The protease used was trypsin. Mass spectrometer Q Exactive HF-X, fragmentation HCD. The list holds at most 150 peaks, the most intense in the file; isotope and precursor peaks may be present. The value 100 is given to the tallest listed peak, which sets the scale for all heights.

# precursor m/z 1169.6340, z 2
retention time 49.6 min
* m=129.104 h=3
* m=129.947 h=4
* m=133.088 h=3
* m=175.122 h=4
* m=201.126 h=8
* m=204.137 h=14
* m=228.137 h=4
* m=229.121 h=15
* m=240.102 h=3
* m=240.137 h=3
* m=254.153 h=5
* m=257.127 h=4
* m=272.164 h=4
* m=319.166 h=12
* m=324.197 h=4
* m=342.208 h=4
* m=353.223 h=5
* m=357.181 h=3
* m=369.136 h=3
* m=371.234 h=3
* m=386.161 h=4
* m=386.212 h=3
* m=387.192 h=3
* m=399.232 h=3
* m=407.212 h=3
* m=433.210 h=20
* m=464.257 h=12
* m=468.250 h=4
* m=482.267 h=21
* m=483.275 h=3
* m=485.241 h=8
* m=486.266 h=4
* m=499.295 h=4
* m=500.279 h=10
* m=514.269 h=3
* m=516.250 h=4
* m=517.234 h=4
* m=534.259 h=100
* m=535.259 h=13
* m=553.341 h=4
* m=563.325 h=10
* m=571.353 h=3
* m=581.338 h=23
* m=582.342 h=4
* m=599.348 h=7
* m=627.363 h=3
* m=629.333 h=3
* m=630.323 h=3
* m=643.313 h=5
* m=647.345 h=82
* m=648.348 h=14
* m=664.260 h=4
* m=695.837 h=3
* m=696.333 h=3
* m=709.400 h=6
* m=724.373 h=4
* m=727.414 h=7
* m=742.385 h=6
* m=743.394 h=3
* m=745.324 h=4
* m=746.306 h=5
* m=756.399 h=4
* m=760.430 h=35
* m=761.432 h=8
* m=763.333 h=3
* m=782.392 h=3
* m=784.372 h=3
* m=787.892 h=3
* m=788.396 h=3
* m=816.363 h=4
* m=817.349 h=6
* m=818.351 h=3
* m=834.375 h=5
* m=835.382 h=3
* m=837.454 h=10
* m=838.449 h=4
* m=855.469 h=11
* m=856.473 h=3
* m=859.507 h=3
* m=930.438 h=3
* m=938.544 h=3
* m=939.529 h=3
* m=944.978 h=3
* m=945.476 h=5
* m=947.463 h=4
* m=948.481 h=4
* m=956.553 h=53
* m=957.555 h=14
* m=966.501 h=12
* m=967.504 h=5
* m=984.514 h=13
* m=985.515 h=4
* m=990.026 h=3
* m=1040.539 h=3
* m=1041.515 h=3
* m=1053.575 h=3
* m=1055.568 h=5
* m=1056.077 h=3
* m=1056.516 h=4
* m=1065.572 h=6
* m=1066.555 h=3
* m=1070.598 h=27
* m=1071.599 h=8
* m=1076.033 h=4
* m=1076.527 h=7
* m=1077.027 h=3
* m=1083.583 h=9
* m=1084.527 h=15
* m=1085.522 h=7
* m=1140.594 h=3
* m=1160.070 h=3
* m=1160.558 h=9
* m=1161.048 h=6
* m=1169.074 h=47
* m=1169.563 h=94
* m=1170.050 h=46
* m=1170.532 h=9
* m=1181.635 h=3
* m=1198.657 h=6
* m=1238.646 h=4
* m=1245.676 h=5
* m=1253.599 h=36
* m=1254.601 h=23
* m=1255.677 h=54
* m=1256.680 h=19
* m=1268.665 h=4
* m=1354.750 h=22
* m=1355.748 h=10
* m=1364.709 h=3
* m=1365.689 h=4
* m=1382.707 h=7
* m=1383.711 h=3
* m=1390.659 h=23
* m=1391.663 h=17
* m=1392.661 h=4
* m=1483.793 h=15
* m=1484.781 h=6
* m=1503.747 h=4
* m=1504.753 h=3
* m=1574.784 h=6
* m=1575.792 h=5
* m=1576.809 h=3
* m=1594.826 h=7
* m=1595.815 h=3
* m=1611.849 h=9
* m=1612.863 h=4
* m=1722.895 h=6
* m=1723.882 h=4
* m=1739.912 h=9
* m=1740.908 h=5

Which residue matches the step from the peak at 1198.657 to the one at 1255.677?
Gap of 57.020 observed, consistent with residue mass 57.021 for glycine (G).

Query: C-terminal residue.
Lysine (K).

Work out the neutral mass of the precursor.
2337.253 Da, where the mass equals 2 times (m/z − 1.00728).

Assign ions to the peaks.
y2 +GK 204.14; y3 +D 319.17; y4 +N 433.21; y5 +T 534.26; y6 +I 647.35; y7 +I 760.43; y8 +V 859.51; y9 +P 956.55; y10 +N 1070.60; y11 +Q 1198.66; y12 +G 1255.68; y13 +V 1354.75; y14 +E 1483.79; y15 +Q 1611.85; y16 +Q 1739.91; y20^2 1055.57; b2 +EV 229.12; b3 +I 342.21; b4 +G 399.23; b5 +T 500.28; b6 +V 599.35; b7 +Q 727.41; b8 +Q 855.47; b9 +E 984.51; b10 +V 1083.58; b11 +G 1140.59; b12 +Q 1268.67; b13 +N 1382.71; y1-H2O 129.10; y5-H2O 516.25; y5-NH3 517.23; y6-H2O 629.33; y6-NH3 630.32; y9-H2O 938.54; y9-NH3 939.53; y10-NH3 1053.58; y11-NH3 1181.64; y12-NH3 1238.65; y15-NH3 1594.83; y16-NH3 1722.90; y19-H2O^2 990.03; b3-H2O 324.20; b5-H2O 482.27; b6-H2O 581.34; b7-H2O 709.40; b8-H2O 837.45; b9-H2O 966.50; b10-H2O 1065.57; b10-NH3 1066.56; b13-H2O 1364.71; b13-NH3 1365.69; a2 201.13; a4 371.23; a6 571.35; internal-VQ 228.14; internal-IGT-H2O 254.15; internal-QQ 257.13; internal-IGT 272.16; internal-QEV 357.18; internal-GTVQ 386.21; internal-VQQE 485.24; b5-H2O+i 483.28; y5+i 535.26; b6-H2O+i 582.34; y6+i 648.35; y7+i 761.43; b8+i 856.47; y9+i 957.56; b9-H2O+i 967.50; b9+i 985.52; y20^2+i 1056.08; y10+i 1071.60; y12+i 1256.68; y13+i 1355.75; b13+i 1383.71; y15+i 1612.86; y16+i 1740.91

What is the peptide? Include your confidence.
1) EVIGTVQQEVGQNPVIITNDGK (very high, 99%)